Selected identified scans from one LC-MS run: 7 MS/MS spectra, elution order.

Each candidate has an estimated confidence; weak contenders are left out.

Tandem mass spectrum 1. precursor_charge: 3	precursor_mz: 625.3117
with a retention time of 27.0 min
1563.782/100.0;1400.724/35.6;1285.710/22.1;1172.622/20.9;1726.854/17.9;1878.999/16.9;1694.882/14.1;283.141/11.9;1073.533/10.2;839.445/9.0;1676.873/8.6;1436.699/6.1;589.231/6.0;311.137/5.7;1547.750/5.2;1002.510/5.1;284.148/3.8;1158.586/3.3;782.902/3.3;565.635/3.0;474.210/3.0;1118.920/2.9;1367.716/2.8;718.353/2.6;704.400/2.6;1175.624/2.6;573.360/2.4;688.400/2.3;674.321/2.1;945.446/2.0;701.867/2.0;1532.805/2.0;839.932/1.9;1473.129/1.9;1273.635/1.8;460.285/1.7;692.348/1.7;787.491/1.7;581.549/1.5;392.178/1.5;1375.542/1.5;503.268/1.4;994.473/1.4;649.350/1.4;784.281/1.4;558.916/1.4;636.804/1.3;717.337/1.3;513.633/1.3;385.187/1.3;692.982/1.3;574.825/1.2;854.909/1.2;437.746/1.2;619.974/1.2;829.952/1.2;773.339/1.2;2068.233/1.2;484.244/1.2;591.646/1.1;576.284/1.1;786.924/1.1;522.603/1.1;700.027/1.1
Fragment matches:
- 1002.510: y8
- 1073.533: y9 +A
- 1172.622: y10 +V
- 1285.710: y11 +I
- 1400.724: y12 +D
- 1563.782: y13 +Y
- 1726.854: y14 +Y
- 311.137: b2 +FY
- 474.210: b3 +Y
- 589.231: b4 +D
- 692.348: y12-NH3++
- 854.909: y14-H2O++
- 283.141: a2
Putative peptide: FYYDIVAERENNGRK
Reliability: 99%
Could also be: none close

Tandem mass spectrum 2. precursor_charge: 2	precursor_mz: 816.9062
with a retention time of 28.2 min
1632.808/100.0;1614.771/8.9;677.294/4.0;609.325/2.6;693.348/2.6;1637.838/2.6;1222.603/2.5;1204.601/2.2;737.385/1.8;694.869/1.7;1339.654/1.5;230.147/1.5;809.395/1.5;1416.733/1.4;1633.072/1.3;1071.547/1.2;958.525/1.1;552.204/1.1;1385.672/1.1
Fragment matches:
- 609.325: y5
- 1071.547: y9
- 677.294: b6
- 1385.672: b12
- 230.147: y2-H2O
- 1632.808: parent
Putative peptide: NMTSKDPLHFVDTK
Reliability: 90%
Could also be: none close

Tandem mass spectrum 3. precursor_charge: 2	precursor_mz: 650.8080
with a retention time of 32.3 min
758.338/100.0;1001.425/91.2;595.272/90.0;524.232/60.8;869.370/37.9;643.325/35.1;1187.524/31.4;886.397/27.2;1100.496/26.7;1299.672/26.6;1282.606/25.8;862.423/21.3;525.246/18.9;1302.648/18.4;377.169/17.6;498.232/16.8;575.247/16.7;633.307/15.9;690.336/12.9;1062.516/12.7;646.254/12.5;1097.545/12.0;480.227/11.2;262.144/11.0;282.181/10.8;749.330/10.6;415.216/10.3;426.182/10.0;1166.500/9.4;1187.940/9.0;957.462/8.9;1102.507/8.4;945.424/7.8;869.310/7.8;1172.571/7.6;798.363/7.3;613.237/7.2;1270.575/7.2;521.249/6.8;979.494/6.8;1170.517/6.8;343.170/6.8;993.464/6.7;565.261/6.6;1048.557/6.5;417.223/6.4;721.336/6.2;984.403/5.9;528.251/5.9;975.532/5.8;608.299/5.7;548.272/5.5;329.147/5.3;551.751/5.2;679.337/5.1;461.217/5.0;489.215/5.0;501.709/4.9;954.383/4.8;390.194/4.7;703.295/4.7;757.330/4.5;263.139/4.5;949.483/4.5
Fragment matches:
- 262.144: y2 +DK
- 377.169: y3 +D
- 524.232: y4 +F
- 595.272: y5 +A
- 758.338: y6 +Y
- 886.397: y7 +Q
- 1001.425: y8 +D
- 1100.496: y9 +V
- 1187.524: y10 +S
- 415.216: b4
- 869.370: y7-NH3
- 984.403: y8-NH3
- 1170.517: y10-NH3
- 282.181: b3-H2O
Putative peptide: LSVDQYAFDDK
Reliability: 99%
Could also be: none close

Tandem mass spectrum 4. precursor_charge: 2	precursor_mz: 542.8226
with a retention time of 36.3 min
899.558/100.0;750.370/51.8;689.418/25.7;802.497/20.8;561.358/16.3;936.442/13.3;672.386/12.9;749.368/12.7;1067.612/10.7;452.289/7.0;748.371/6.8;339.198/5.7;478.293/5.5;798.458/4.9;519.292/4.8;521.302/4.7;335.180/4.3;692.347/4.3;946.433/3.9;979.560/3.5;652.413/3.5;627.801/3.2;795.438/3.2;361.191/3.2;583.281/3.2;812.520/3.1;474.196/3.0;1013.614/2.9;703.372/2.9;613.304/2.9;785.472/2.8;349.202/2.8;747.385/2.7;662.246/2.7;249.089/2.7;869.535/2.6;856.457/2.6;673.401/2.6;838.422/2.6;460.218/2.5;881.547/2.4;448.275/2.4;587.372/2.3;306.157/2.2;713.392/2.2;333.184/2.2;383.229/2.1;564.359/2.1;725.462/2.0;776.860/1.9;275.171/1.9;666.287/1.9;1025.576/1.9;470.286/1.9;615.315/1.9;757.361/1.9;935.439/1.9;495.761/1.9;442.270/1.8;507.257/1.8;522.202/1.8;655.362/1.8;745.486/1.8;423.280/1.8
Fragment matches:
- 448.275: y4
- 561.358: y5 +I
- 689.418: y6 +Q
- 802.497: y7 +I
- 899.558: y8 +P
- 1013.614: y9 +N
- 672.386: y6-NH3
- 785.472: y7-NH3
- 881.547: y8-H2O
- 507.257: b5-NH3
- 452.289: internal PIQI
Putative peptide: ANPIQILSTK
Reliability: 99%
Could also be: none close

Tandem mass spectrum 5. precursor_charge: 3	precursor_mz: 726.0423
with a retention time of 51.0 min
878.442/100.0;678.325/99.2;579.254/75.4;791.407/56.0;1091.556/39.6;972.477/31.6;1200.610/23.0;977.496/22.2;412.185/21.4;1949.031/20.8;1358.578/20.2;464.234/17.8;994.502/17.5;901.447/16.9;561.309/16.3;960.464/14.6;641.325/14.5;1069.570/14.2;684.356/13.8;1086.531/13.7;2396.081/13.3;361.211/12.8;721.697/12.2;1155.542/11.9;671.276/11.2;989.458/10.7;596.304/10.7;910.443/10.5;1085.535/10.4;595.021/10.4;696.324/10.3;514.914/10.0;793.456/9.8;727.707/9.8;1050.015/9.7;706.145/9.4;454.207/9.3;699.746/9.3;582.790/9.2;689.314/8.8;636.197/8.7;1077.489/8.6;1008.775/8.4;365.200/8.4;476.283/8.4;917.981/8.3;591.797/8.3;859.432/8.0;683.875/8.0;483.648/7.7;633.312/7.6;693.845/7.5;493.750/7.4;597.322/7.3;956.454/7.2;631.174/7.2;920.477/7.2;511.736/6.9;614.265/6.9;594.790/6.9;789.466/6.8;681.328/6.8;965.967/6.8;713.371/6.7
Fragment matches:
- 464.234: y4
- 579.254: y5 +D
- 678.325: y6 +V
- 791.407: y7 +L
- 878.442: y8 +S
- 977.496: y9 +V
- 1091.556: y10 +N
- 561.309: b5
- 901.447: b9
- 972.477: b10 +A
- 960.464: y9-NH3
- 641.325: b6-NH3
- 412.185: internal PAGDA
Putative peptide: LVFNSPAGDAINVSLVDMGTR
Reliability: 99%
Could also be: none close

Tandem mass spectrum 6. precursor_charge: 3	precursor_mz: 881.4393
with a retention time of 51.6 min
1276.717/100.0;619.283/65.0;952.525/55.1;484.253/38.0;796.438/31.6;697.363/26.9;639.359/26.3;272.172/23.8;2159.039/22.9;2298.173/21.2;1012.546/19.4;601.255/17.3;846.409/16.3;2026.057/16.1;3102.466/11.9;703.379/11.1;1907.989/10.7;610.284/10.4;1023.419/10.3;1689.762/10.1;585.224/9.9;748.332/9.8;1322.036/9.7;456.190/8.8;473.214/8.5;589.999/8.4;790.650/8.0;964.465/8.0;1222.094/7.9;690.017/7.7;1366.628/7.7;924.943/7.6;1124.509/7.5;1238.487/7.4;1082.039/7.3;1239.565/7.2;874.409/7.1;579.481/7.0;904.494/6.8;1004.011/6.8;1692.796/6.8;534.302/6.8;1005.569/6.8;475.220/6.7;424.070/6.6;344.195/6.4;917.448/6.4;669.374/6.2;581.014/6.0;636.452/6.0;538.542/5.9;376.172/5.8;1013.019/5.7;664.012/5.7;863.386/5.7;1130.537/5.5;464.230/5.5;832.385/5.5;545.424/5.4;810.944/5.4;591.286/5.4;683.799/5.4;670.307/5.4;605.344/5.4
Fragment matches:
- 272.172: y2 +PR
- 484.253: y4 +PD
- 697.363: y6 +NV
- 796.438: y7 +V
- 952.525: y9 +GV
- 1276.717: y12 +PNI
- 703.379: y13++ +E
- 1222.094: y22++
- 619.283: b6
- 1023.419: b9 +PFC(cam)
- 1366.628: b12 +TIE
- 2159.039: b20
- 1004.011: y18-NH3++
- 591.286: a6
- 748.332: internal PFC(cam)TIE
Putative peptide: AQSANFPFC(cam)TIEPNIGVVNVPDPR
Reliability: 90%
Could also be: none close

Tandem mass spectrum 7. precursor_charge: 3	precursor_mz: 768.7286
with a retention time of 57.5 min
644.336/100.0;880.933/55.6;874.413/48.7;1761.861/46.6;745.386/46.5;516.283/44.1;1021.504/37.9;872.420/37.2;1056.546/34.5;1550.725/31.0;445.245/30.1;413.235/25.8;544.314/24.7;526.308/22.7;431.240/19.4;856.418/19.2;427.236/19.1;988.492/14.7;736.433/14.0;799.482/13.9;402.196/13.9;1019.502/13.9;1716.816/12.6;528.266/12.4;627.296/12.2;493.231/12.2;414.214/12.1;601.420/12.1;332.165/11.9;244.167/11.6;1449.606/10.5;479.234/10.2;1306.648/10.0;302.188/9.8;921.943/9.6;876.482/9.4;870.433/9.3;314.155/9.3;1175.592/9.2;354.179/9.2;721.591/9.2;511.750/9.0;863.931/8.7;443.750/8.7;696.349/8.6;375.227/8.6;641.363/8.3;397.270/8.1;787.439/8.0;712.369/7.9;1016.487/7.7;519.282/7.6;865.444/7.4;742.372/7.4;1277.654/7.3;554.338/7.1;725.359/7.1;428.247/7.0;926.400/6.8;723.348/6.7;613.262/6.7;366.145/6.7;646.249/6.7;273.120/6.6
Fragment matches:
- 244.167: y2 +PK
- 516.283: y6
- 644.336: y8 +GA
- 745.386: y9 +T
- 874.413: y10 +E
- 1021.504: y11 +F
- 1550.725: y17
- 880.933: y19++ +PL
- 332.165: b3 +MLS
- 445.245: b4 +I
- 544.314: b5 +V
- 641.363: b6 +P
- 1056.546: b10
- 856.418: y10-H2O
- 872.420: y19-NH3++
- 921.943: y20-NH3++
- 314.155: b3-H2O
- 427.236: b4-H2O
- 526.308: b5-H2O
- 736.433: b7-H2O
- 273.120: internal AGGS
Putative peptide: MLSIVPLMNGGGLFETGAGGSAPK
Reliability: 99%
Could also be: none close

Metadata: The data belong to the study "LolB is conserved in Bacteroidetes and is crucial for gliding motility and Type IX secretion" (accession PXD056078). Sample: Flavobacterium johnsoniae. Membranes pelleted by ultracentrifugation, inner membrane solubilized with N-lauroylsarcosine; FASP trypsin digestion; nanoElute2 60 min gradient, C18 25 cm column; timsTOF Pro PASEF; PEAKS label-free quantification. Proteins were subjected to digestion with trypsin. Spectra from timsTOF Pro.